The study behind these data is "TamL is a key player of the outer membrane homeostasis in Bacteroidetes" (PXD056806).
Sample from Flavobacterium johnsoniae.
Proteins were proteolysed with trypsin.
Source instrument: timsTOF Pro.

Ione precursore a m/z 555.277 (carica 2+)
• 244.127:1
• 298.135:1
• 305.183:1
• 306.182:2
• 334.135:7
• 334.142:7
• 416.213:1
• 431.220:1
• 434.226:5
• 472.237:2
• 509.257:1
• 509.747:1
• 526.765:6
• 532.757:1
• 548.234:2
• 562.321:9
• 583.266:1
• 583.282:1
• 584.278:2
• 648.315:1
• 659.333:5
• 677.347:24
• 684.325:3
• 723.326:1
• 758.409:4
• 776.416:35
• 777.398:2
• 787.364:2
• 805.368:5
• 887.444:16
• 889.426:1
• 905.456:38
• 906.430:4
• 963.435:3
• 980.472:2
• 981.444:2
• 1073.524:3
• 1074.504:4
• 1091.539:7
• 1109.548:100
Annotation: y3 +TGK (305.183), y4 +E (434.226), y5 +K (562.321), y6 +D (677.347), y7 +V (776.416), y8 +E (905.456), y9++ +F (526.765), b3 +GFE (334.142), b5 +VD (548.234), b7 +KE (805.368), b8 +T (906.430), b9 +G (963.435), y4-H2O (416.213), y6-H2O (659.333), y7-H2O (758.409), y8-H2O (887.444), b7-H2O (787.364), p (1109.548), int. DK (244.127), int. EVDK (472.237)
First choice: GFEVDKETGK
Assignment confidence: 0.99
Neutral mass: 1108.539 Da